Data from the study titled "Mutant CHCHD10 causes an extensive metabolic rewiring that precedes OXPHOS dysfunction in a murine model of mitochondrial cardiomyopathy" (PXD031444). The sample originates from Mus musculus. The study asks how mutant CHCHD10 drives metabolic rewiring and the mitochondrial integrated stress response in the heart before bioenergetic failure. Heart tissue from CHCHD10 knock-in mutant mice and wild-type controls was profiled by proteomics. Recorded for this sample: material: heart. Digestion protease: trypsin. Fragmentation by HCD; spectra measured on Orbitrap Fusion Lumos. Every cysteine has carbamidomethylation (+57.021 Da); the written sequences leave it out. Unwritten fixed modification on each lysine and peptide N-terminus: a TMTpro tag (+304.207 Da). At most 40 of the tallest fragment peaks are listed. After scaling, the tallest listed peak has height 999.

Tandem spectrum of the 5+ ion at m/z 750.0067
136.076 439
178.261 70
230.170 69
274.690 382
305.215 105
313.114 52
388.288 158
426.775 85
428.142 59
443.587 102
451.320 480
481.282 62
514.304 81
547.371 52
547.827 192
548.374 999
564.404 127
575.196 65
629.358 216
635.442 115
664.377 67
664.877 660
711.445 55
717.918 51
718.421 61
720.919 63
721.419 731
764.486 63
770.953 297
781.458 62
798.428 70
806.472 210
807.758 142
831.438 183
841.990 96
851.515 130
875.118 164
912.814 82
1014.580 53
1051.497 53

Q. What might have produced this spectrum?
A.
#1 KDGGQYALVAACAAGGQGHAMIVEAYPK [99%]

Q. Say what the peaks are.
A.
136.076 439 imm Y
178.261 70 unknown
230.170 69 unknown
274.690 382 y2(2+)
305.215 105 whole tag
313.114 52 unknown
388.288 158 unknown
426.775 85 b2(2+)
428.142 59 unknown
443.587 102 unknown
451.320 480 y1
481.282 62 unknown
514.304 81 unknown
547.371 52 unknown
547.827 192 b5(2+)
548.374 999 y2
564.404 127 unknown
575.196 65 unknown
629.358 216 b6(2+)
635.442 115 unknown
664.377 67 unknown
664.877 660 b7(2+)
711.445 55 unknown
717.918 51 unknown
718.421 61 unknown
720.919 63 unknown
721.419 731 b8(2+)
764.486 63 unknown
770.953 297 b9(2+)
781.458 62 unknown
798.428 70 unknown
806.472 210 b10(2+)
807.758 142 b19(3+)
831.438 183 b20(3+)
841.990 96 b11(2+)
851.515 130 unknown
875.118 164 b21(3+)
912.814 82 b22(3+)
1014.580 53 unknown
1051.497 53 unknown

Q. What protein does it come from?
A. Trifunctional enzyme subunit beta, mitochondrial (Hadhb, Q99JY0), residues 448 to 475.

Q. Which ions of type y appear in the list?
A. y1 and y2.

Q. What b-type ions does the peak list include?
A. b2, b5, b6, b7, b8, b9, b10, b11, b19, b20, b21 and b22.

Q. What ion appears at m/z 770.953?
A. m/z 770.953 represents b9(2+), namely the first 9 residues (KDGGQYALV), charge 2+.